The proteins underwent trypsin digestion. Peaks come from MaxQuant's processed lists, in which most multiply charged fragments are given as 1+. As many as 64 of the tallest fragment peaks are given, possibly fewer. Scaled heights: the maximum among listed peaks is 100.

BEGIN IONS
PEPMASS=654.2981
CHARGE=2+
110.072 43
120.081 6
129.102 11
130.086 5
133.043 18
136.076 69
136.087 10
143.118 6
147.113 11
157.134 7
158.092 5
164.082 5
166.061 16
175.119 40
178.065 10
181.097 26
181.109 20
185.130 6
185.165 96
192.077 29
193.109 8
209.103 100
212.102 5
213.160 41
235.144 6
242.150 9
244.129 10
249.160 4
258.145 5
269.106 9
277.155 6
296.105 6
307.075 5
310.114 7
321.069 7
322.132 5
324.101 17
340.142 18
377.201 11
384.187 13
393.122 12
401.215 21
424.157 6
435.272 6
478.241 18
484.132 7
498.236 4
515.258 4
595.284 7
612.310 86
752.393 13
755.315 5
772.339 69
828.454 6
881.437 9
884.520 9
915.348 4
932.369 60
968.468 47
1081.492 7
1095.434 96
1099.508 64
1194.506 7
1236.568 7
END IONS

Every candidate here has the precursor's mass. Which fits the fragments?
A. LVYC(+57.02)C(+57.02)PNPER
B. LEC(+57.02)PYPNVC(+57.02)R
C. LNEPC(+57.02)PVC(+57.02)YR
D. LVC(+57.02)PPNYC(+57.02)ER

A. Number of matched b and y ions: 9 for A, 2 for B, 2 for C and 4 for D.

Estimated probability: 0.99
Peak identities:
  175.119 y(1)
  401.215 y(3)
  515.258 y(4)
  612.310 y(5)
  772.339 y(6)
  932.369 y(7)
  1095.434 y(8)
  1194.506 y(9)
  213.160 b(2)
  158.092 y(1)-NH3
  384.187 y(3)-NH3
  498.236 y(4)-NH3
  595.284 y(5)-NH3
  755.315 y(6)-NH3
  915.348 y(7)-NH3
  185.165 a(2)
  212.102 int PN
  296.105 int YC(+57.02)-CO
  321.069 int C(+57.02)C(+57.02)
  324.101 int YC(+57.02)
  484.132 int YC(+57.02)C(+57.02)
  133.043 imm. C(cam)
  136.076 imm. Y